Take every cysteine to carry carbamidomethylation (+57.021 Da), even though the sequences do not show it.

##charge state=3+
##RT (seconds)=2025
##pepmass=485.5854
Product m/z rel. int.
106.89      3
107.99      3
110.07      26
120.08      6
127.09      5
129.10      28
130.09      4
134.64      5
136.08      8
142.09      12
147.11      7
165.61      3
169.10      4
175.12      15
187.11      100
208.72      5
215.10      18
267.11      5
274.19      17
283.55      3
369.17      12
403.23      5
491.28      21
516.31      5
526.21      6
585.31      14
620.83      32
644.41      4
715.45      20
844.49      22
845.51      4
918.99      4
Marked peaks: y1 = 175.12, y2 = 274.19, y3 = 403.23, y4 = 516.31, y5 = 644.41, y6 = 715.45, y7 = 844.49, y8(2+) = 491.28, y10(2+) = 585.31, y11(2+) = 620.83, b2 = 215.10, a2 = 187.11, HE internal = 267.11, imm. H = 110.07
Proposed sequence: DVAGMHEAKLEVR
Match confidence: 0.99
Other candidates: none found
PTMs: none; Error: -0.3 ppm; Bond coverage: 10 of 12; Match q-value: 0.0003; Protein: Mitochondrial inner membrane m-AAA protease component paraplegin (SPG7, Q9UQ90); Species: Homo sapiens; Neutral mass: 1453.734 Da; Residues the ladder does not order: D1-V2, G4-M5

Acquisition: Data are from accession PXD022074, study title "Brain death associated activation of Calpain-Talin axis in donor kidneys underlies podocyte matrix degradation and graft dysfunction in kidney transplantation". The origin of the sample is Homo sapiens. Conditions of this sample: run type: fraction series; material: kidney cortex biopsy, pooled; fraction: gel slice 10. Proteolytic enzyme: trypsin. MS/MS acquired on Q Exactive HF.